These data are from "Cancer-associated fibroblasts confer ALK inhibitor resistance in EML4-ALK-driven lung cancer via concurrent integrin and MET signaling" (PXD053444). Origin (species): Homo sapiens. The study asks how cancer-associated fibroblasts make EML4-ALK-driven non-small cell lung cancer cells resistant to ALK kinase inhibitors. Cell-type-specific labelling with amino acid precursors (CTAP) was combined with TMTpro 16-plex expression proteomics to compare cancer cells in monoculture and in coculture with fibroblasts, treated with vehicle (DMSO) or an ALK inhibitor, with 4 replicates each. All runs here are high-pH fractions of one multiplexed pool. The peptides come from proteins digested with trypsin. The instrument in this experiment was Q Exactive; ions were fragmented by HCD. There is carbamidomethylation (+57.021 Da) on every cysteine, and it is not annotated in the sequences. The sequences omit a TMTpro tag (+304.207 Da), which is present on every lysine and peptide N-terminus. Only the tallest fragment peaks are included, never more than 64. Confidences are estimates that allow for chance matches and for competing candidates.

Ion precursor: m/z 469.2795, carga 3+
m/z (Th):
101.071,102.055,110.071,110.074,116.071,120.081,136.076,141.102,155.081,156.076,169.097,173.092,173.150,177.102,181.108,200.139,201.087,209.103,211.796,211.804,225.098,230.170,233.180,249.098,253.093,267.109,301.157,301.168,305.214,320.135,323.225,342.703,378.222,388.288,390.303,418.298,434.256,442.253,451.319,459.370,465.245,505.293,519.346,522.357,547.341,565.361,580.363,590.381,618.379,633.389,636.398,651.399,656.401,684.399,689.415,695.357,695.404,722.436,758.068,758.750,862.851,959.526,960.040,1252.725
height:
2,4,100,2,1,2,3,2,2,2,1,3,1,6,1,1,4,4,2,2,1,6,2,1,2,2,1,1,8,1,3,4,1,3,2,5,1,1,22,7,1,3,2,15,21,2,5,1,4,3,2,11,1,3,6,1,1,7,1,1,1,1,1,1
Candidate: LEHAEAK
Est. probability: 99%
Mods: only the fixed ones
Calculated mass: 1404.8222 Da
Mass error: -3.9 ppm
Intensity explained: 70%
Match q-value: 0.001
Residues whose order the peaks leave open: none
Matched peaks: 110.071 [immonium H] | 451.319 [y1] | 547.341 [b2] | 522.357 [y2] | 651.399 [y3] | 305.214 [whole tag] | 722.436 [y4] | 418.298 [b1] | 201.087 [AE internal] | 209.103 [HA internal] | 102.055 [immonium E] | 342.703 [b3²⁺] | 173.092 [AE-CO internal] | 684.399 [b3] | 633.389 [y3-H2O] | 519.346 [a2] | 267.109 [EH internal] | 390.303 [a1] | 181.108 [HA-CO internal] | 249.098 [EH-H2O internal] | 656.401 [a3] | 378.222 [b4²⁺]